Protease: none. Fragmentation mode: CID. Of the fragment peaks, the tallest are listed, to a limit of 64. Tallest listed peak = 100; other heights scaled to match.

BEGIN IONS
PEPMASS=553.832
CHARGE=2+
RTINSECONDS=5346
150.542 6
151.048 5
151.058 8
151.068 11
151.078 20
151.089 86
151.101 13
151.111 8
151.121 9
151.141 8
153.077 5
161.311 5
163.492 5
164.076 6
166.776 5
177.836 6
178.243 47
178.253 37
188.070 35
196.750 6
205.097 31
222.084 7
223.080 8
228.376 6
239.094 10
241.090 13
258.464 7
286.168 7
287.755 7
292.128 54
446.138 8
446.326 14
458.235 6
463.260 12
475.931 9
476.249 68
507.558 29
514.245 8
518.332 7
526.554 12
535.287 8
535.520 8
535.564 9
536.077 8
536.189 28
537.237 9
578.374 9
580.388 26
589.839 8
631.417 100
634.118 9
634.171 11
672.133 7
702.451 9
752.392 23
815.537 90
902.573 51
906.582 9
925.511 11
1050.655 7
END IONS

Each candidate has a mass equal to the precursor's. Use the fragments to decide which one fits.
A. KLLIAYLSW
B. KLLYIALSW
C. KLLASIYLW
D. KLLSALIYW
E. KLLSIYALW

B

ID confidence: 99%
Ions assigned:
- 205.097: y1
- 292.128: y2
- 458.235: y4-H2O
- 476.249: y4
- 518.332: b4
- 631.417: b5
- 702.451: b6
- 752.392: y6
- 815.537: b7
- 902.573: b8